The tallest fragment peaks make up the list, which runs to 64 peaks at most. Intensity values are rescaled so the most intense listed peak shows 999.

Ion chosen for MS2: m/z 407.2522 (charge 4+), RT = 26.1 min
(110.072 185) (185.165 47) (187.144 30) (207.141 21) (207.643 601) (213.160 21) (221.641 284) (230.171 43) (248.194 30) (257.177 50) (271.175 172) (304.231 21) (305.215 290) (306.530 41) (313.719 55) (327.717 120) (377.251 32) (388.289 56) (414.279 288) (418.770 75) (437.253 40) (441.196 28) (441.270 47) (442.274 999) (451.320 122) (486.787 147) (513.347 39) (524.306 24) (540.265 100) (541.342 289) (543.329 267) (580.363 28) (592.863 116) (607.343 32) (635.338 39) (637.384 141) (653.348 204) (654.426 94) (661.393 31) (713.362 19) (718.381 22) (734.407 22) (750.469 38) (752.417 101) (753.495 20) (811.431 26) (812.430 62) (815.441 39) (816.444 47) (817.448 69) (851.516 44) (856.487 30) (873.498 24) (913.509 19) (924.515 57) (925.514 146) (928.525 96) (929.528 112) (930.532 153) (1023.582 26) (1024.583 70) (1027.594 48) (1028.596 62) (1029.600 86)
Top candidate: unassigned
Observed mass: 1624.980 Da

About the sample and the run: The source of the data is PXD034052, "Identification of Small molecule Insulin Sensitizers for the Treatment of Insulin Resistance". Sample species: Mus musculus. Reduction, alkylation, SP3 cleanup, trypsin/Lys-C digestion, TMTpro-16plex labelling, pooling, basic pH reverse-phase fractionation (24 fractions, 12 analysed), stage-tip desalting, LC-MS/MS on Orbitrap Eclipse. Recorded for this sample: multiplex: pooled TMTpro-16plex channels of mixed experimental conditions. Protease: trypsin. Note that the data were acquired on Orbitrap Eclipse with HCD fragmentation.